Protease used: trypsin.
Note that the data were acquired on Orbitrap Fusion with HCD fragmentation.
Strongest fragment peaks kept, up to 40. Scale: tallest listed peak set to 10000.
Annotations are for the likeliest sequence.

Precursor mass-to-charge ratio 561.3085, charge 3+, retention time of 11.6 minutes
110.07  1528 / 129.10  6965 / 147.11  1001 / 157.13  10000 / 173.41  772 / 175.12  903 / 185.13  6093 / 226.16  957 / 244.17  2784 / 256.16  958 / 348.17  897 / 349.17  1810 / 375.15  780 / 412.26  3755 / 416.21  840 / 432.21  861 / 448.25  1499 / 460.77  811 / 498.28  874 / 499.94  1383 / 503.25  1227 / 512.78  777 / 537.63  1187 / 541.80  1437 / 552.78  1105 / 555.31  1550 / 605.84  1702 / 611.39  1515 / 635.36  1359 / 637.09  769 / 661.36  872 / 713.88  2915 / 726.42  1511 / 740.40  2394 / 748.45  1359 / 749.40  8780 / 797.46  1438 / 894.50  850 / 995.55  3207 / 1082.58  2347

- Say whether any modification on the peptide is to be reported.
  The answer is no.

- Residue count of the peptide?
  Its length is 17 residues.

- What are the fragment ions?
  - 147.11: y1 +K
- 244.17: y2 +P
- 412.26: y4 +PA
- 611.39: y6 +AK
- 726.42: y7 +D
- 797.46: y8 +A
- 995.55: y10 +PT
- 498.28: y10^2
- 1082.58: y11 +S
- 541.80: y11^2
- 605.84: y12^2 +K
- 713.88: y14^2 +SE
- 749.40: y15^2 +A
- 499.94: y15^3
- 537.63: y16^3 +L
- 185.13: b2 +AL
- 256.16: b3 +A
- 129.10: y1-H2O
- 226.16: y2-H2O
- 661.36: y13-H2O^2
- 740.40: y15-H2O^2
- 157.13: a2
- 555.31: parent-H2O^3
- 416.21: int ASEK

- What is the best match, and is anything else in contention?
  ALASEKSPTADAKPAPK
Probability: 0.99